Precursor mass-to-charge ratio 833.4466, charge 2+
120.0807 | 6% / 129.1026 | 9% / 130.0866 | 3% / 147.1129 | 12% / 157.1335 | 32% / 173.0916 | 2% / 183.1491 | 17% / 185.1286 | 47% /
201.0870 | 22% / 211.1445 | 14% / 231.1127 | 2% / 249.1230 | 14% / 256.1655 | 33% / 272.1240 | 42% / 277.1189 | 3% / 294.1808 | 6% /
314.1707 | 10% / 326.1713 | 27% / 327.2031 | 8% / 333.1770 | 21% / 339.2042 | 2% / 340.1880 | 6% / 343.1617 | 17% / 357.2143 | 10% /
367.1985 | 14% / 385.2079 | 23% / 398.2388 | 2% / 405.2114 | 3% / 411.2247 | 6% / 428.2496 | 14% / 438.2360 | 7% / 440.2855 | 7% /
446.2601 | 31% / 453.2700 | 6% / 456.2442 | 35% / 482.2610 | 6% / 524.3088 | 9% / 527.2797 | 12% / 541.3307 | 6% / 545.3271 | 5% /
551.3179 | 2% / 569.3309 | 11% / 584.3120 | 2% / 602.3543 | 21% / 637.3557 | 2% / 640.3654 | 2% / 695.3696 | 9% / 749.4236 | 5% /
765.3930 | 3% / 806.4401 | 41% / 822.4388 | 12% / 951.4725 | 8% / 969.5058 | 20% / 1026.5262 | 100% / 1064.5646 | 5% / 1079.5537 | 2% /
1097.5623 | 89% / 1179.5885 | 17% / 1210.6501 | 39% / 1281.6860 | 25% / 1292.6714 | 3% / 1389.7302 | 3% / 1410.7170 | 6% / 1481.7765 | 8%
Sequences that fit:
- ALAEALAGYGFGVLGEK (prob. 0.99)
Modifications: none; Monoisotopic mass: 1664.8774 Da; Precursor error: +0.8 ppm; Intensity explained: 78%; Bond coverage: 14 of 16; Taxon: Nitrososphaera viennensis; Observed mass: 1664.879 Da
Peak annotations: Imm-F (120.0807); y1-18 (129.1026); y1-17 (130.0866); y1 (147.1129); a2 (157.1335); int AE-28 (173.0916); b2 (185.1286); int AE (201.0870); b3 (256.1655); int AEA (272.1240); int LAE (314.1707); int GVLG (327.2031); y3 (333.1770); a4 (357.2143); b4-18 (367.1985); b4 (385.2079); int LAGY (405.2114); y4-18 (428.2496); b5-18 (438.2360); y4 (446.2601); b5 (456.2442); a6 (541.3307); y5 (545.3271); b6-18 (551.3179); b6 (569.3309); y6 (602.3543); b7 (640.3654); y7 (749.4236); y8 (806.4401); y9 (969.5058); y10 (1026.5262); y11-18 (1079.5537); y11 (1097.5623); y12 (1210.6501); y13 (1281.6860); y14 (1410.7170); y15 (1481.7765)

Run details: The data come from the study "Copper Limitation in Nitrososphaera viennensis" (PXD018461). The sample originates from Nitrososphaera viennensis EN76. The digestion used trypsin. Source instrument: Q Exactive Plus. Fragment peaks have been charge-reduced to 1+ wherever their charge could be determined.